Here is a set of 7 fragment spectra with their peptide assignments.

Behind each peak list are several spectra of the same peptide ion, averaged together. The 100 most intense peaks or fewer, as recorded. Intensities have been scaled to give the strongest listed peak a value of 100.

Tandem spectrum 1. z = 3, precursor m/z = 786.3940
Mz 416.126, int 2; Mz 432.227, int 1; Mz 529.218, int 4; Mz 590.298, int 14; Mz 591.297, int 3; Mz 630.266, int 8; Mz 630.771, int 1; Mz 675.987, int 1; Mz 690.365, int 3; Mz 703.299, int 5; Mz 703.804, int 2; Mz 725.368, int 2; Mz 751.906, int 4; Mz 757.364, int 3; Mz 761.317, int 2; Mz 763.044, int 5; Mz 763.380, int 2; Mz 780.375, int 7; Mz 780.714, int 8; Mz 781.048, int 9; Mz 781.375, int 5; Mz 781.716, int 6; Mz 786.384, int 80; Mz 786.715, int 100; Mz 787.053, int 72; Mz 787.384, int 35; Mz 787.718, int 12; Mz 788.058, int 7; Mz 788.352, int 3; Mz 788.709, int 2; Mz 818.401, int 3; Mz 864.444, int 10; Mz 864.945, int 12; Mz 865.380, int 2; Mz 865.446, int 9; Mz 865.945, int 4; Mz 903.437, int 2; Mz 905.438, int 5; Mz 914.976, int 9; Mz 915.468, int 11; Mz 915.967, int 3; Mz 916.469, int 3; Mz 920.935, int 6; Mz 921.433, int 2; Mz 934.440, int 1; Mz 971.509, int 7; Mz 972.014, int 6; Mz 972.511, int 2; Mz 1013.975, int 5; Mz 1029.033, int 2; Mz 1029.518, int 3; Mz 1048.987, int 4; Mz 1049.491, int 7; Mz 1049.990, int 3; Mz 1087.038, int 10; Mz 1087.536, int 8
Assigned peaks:
y13++ 864.44
y14++ 914.98
y15++ 971.51
y16++ 1029.03
b5 529.22
b6 630.27
b12++ 703.30
prec-H2O+++ 780.38
prec+++ 786.38
b12++ M+1 703.80
prec-H2O+++ M+1 780.71
prec-H2O+++ M+2 781.05
prec-H2O+++ M+3 781.38
prec+++ M+1 786.72
prec+++ M+2 787.05
prec+++ M+3 787.38
y13++ M+1 864.95
y13++ M+2 865.45
y13++ M+3 865.95
y14++ M+1 915.47
y14++ M+2 915.97
y14++ M+3 916.47
y15++ M+1 972.01
y15++ M+2 972.51
y16++ M+1 1029.52
Best candidate: ANDDLTPEHHQFFLYQLLR (good, 90%)
Modifications: none

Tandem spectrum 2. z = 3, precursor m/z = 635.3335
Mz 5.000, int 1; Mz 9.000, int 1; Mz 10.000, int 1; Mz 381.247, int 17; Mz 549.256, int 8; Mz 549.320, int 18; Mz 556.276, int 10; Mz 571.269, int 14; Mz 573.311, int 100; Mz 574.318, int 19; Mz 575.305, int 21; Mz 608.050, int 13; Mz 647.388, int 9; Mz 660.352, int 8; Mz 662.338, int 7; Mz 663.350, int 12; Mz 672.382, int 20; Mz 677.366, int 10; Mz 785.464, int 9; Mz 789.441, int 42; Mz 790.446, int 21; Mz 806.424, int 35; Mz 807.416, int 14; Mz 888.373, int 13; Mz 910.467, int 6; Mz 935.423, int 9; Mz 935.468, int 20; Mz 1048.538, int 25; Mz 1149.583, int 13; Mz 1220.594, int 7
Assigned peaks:
y5 549.32
y6 677.37
y7 806.42
y8 935.47
y9 1048.54
y10 1149.58
y10++ 575.31
y11 1220.59
y16+++ 573.31
b6 571.27
y6-NH3 660.35
y7 M+1 807.42
Best candidate: DAVVGELATLEEQLTTSK (good, 90%)
Modifications: none

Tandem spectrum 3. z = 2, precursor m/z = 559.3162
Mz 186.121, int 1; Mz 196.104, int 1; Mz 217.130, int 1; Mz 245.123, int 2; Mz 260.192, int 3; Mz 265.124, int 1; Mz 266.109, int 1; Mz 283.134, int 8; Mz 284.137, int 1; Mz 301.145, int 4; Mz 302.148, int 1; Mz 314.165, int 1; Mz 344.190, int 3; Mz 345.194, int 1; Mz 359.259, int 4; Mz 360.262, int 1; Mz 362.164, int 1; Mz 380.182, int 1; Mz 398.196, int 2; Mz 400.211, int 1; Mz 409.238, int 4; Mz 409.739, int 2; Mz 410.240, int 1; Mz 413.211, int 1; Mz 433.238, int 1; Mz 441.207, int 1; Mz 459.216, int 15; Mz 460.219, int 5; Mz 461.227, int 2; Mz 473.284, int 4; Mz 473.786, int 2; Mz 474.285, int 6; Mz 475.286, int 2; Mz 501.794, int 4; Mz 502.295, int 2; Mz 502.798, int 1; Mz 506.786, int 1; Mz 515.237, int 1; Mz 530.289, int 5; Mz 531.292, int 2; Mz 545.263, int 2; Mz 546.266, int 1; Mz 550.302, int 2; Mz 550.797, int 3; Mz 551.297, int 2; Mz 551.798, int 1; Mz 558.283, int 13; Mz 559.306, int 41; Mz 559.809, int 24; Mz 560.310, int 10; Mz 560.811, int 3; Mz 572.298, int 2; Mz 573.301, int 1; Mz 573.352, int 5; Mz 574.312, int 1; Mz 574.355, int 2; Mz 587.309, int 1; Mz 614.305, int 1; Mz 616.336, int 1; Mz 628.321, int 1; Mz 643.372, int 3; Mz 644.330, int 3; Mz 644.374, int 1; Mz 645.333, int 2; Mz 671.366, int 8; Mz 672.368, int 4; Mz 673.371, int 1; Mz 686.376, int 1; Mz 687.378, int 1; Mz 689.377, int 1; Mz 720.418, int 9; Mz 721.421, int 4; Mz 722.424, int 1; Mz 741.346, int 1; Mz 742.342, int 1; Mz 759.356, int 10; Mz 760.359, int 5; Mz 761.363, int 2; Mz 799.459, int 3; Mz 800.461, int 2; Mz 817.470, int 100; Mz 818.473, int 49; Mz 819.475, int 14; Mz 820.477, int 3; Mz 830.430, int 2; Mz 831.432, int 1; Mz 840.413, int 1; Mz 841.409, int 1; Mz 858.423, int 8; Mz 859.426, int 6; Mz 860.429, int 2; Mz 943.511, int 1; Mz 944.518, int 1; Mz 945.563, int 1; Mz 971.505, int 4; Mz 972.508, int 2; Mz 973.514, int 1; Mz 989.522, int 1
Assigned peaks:
y2 260.19
y3 359.26
y4 474.29
y5 573.35
y6 720.42
y7 817.47
y7++ 409.24
y8 945.56
y8++ 473.28
y9++ 501.79
b3 301.15
b4 398.20
b5 545.26
b6 644.33
b7 759.36
b7++ 380.18
b8 858.42
b9 971.51
y7-H2O 799.46
b3-H2O 283.13
b7-H2O 741.35
b8-H2O 840.41
a6 616.34
a8 830.43
a9 943.51
prec-H2O++ 550.30
prec-NH3++ 550.80
prec++ 559.31
internal GK 186.12
internal PF-CO 217.13
internal PF 245.12
internal VDV 314.17
internal PFV 344.19
internal FVD 362.16
internal PFVD 459.22
internal FVDV 461.23
internal PFVDV 558.28
internal PFVDVL 671.37
b3-H2O M+1 284.14
b3 M+1 302.15
internal PFV M+1 345.19
y3 M+1 360.26
y7++ M+1 409.74
y7++ M+2 410.24
internal PFVD M+1 460.22
y8++ M+1 473.79
y4 M+1 475.29
y9++ M+1 502.30
y9++ M+2 502.80
b5 M+1 546.27
prec-NH3++ M+1 551.30
prec-NH3++ M+2 551.80
prec++ M+1 559.81
prec++ M+2 560.31
prec++ M+3 560.81
y5 M+1 574.36
b6 M+1 645.33
internal PFVDVL M+1 672.37
internal PFVDVL M+2 673.37
y6 M+1 721.42
y6 M+2 722.42
b7-H2O M+1 742.34
b7 M+1 760.36
b7 M+2 761.36
y7-H2O M+1 800.46
y7 M+1 818.47
y7 M+2 819.48
y7 M+3 820.48
a8 M+1 831.43
b8-H2O M+1 841.41
b8 M+1 859.43
b8 M+2 860.43
a9 M+1 944.52
b9 M+1 972.51
b9 M+2 973.51
Best candidate: DGKPFVDVLK (firm, 99%)
Modifications: none | Source protein: Fructose-bisphosphate aldolase, cytoplasmic isozyme (P08440)

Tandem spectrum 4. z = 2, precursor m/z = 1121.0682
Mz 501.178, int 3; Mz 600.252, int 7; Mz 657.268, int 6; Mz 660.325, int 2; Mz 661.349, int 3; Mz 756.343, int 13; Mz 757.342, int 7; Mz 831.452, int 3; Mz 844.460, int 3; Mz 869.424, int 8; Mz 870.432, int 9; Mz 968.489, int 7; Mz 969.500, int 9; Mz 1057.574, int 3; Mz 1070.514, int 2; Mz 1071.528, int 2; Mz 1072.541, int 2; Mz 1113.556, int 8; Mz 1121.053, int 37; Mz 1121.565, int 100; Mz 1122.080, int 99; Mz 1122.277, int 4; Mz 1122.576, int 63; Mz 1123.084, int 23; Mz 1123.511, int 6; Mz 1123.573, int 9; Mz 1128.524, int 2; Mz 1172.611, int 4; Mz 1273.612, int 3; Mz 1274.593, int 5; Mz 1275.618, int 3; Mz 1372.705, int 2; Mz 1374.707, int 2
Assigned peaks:
y6 661.35
y8 831.45
y12 1273.61
y13 1372.71
b6 501.18
b7 600.25
b8 657.27
b9 756.34
b10 869.42
b11 968.49
b12 1128.52
prec++ 1121.05
b9 M+1 757.34
Best candidate: AGDAADVGVLVC(+57.02)GPQGLQTSVAR (good, 90%)
Modifications: carbamidomethylation on C12

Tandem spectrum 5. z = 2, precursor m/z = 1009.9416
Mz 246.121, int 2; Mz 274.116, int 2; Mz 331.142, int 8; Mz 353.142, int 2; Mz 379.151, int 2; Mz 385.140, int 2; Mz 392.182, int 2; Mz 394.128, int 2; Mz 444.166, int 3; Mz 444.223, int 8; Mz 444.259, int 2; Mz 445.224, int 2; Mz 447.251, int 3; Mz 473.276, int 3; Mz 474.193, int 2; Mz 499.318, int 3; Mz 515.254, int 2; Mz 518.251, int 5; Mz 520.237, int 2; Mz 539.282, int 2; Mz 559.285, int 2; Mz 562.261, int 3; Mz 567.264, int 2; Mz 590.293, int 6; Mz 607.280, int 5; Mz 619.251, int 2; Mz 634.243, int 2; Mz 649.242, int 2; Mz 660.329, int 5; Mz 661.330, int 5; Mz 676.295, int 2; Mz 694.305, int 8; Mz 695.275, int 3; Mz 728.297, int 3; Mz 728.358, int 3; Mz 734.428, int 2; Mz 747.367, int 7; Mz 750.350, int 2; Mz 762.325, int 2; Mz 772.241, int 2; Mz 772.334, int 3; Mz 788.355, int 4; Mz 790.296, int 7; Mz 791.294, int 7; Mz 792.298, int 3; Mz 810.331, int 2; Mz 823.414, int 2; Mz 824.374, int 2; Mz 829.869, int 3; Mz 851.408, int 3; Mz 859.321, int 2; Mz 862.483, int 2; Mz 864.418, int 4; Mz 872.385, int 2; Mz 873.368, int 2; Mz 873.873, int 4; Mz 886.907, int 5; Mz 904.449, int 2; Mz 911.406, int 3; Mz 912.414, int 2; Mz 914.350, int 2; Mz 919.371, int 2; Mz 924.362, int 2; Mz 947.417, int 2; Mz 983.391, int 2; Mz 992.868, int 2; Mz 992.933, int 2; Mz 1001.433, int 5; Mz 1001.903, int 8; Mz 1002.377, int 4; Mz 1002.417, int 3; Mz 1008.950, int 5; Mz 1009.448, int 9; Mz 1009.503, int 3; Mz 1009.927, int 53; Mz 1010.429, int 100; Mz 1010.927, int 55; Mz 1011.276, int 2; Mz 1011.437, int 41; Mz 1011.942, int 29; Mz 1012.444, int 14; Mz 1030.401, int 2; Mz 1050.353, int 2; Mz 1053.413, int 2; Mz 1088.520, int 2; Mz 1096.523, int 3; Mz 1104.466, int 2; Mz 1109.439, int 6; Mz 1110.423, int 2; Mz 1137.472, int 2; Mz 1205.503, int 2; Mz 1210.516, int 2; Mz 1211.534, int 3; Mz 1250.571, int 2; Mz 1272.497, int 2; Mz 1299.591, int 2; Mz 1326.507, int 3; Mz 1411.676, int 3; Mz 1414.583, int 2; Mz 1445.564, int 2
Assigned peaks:
y4 518.25
y6 660.33
y7 747.37
y11 1210.52
y16++ 873.37
b2 274.12
b3 331.14
b4 444.22
b5 607.28
b6 694.31
b8 924.36
b10 1109.44
b11 1272.50
b6-H2O 676.30
a2 246.12
prec-NH3++ 1001.43
prec++ 1009.93
internal QYS 379.15
internal LGLY 447.25
b4 M+1 445.22
prec++ M+1 1010.43
prec++ M+2 1010.93
prec++ M+3 1011.44
Best candidate: C(+57.02)LGLYSDN(+0.98)GQYSAADVER (good, 95%)
Modifications: carbamidomethylation on C1 and deamidation on N8

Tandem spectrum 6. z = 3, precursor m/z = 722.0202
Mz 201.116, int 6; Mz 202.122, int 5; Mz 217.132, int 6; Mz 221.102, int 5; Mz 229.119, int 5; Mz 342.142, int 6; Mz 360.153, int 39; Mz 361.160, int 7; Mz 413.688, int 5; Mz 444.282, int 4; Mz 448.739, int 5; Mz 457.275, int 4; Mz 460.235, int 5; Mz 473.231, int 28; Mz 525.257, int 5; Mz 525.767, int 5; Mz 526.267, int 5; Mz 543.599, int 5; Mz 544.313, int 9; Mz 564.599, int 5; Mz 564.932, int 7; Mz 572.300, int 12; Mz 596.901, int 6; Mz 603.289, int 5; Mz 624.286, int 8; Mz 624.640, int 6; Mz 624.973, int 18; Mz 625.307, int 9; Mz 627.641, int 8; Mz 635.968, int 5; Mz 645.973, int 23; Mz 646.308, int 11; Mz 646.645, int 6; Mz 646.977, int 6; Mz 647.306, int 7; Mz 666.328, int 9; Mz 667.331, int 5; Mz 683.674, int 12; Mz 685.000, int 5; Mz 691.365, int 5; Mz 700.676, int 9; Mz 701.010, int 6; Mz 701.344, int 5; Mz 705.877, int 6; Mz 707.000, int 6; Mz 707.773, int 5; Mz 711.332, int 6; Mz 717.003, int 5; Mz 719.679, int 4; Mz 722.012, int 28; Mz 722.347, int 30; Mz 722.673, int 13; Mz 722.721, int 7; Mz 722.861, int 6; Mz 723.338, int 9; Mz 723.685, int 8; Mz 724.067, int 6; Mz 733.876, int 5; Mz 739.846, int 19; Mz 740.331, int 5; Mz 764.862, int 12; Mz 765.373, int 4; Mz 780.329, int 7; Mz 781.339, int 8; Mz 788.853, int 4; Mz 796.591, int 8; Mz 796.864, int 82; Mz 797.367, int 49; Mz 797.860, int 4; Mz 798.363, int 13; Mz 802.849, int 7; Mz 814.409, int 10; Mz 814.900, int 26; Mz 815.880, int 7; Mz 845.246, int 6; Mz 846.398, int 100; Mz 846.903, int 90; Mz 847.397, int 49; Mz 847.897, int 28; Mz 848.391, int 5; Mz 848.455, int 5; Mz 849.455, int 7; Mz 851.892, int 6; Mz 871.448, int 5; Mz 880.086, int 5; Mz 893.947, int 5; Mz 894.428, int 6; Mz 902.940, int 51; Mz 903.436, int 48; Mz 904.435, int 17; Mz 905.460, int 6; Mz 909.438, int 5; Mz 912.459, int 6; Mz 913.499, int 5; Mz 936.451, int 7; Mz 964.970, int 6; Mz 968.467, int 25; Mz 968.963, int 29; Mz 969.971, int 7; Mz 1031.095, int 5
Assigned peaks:
y4 444.28
y8 912.46
y9++ 525.26
y12++ 666.33
y13++ 739.85
y14++ 796.86
y15++ 846.40
y16++ 902.94
y17++ 968.47
y17+++ 645.97
y18+++ 683.67
b2 229.12
b3 360.15
b4 473.23
b5 572.30
y8-CH4SO 848.46
y14-CH4SO++ 764.86
y15-CH4SO++ 814.41
y16-H2O++ 893.95
y17-CH4SO++ 936.45
b3-H2O 342.14
a2 201.12
a5 544.31
prec-CH4SO+++ 700.68
prec+++ 722.01
internal LMIV 457.28
b3 M+1 361.16
y9++ M+1 525.77
y9++ M+2 526.27
y17+++ M+1 646.31
y17+++ M+2 646.65
y17+++ M+3 646.98
prec-CH4SO+++ M+1 701.01
prec-CH4SO+++ M+2 701.34
prec+++ M+1 722.35
prec+++ M+2 722.67
y14-CH4SO++ M+1 765.37
y14++ M+1 797.37
y14++ M+2 797.86
y15++ M+1 846.90
y15++ M+2 847.40
y15++ M+3 847.90
y16++ M+1 903.44
y17++ M+1 968.96
Best candidate: DLMIVNM(+15.99)GPQHPSM(+15.99)HGVLR (firm, 99%)
Modifications: oxidation on M7 and oxidation on M14 | Source protein: NAD(P)H-quinone oxidoreductase subunit H, chloroplastic (ndhH, P25709)

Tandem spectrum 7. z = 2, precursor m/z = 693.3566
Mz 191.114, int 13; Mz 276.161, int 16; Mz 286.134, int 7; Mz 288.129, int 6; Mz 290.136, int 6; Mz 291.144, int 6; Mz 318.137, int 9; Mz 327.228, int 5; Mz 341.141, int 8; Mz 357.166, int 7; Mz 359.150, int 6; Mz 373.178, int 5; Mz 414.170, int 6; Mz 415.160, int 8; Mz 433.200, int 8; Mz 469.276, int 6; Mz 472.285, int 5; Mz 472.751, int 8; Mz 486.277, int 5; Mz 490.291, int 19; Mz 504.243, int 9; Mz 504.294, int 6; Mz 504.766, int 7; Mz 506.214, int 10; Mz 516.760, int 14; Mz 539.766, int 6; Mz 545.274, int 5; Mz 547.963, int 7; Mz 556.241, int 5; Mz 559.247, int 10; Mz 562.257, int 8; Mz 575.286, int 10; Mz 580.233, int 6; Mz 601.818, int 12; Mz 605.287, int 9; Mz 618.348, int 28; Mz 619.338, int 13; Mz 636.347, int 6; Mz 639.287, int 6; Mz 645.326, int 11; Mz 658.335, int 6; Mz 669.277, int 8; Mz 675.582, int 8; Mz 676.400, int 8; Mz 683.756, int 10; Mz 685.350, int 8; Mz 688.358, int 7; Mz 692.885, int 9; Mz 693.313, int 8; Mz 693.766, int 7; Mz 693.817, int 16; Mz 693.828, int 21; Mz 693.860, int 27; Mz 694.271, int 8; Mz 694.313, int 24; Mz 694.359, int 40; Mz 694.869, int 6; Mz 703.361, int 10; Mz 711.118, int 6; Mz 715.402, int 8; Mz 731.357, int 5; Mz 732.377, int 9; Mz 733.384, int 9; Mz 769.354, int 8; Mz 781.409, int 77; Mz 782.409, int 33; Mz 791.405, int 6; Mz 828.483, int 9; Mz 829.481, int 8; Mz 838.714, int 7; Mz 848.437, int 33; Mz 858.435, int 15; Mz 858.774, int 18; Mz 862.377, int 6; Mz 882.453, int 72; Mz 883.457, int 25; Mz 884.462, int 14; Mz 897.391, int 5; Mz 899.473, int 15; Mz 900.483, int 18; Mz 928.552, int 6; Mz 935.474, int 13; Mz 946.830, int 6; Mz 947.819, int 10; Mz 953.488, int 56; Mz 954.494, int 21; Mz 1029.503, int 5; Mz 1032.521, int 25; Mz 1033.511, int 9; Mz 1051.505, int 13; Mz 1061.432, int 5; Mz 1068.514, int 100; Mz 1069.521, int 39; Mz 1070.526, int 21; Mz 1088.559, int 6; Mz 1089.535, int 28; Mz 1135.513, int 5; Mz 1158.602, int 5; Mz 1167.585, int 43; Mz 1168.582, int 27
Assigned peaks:
y2 276.16
y4 490.29
y5 618.35
y6 781.41
y7 882.45
y8 953.49
y9 1068.51
y10 1167.59
b4 433.20
b5 504.24
b6 605.29
y4-H2O 472.29
y8-H2O 935.47
y10-H2O++ 575.29
a2 191.11
internal VDA 286.13
y6 M+1 782.41
y7 M+1 883.46
y7 M+2 884.46
y8 M+1 954.49
y9 M+1 1069.52
y9 M+2 1070.53
y10 M+1 1168.58
Best candidate: AFVDATYQTLTR (firm, 99%)
Modifications: none

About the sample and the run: The sample comes from Zea mays. MS/MS fragmentation: CID.